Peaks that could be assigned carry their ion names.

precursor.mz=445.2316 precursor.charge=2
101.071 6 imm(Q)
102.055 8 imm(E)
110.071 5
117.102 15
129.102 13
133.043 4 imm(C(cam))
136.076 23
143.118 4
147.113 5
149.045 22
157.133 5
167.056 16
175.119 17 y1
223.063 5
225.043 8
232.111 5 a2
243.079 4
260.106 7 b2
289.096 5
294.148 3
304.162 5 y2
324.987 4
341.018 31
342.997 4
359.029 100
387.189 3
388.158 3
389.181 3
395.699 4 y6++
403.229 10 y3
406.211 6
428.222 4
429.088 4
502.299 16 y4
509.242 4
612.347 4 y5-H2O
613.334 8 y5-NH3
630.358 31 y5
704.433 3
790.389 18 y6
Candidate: VC(+57.02)QVVER
Probability: 0.99
Next best: nothing close
PTMs: carbamidomethylation on C2
Elemental formula: C36H64N12O12S
Calculated monoisotopic mass: 888.4487 Da
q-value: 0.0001
Neutral mass: 888.449 Da
Order not fixed by the main ion series: none

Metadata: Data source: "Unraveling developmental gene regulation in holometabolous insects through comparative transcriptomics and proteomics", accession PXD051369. The sample was sourced from Bombyx mori. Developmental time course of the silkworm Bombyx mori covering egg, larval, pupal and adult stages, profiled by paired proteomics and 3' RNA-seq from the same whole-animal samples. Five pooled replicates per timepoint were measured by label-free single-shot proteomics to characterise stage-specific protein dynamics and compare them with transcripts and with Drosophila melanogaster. The sample: material: whole animal; time: egg, freshly laid (white); stage: egg. Digested with trypsin. Setup: Orbitrap Exploris 480, HCD.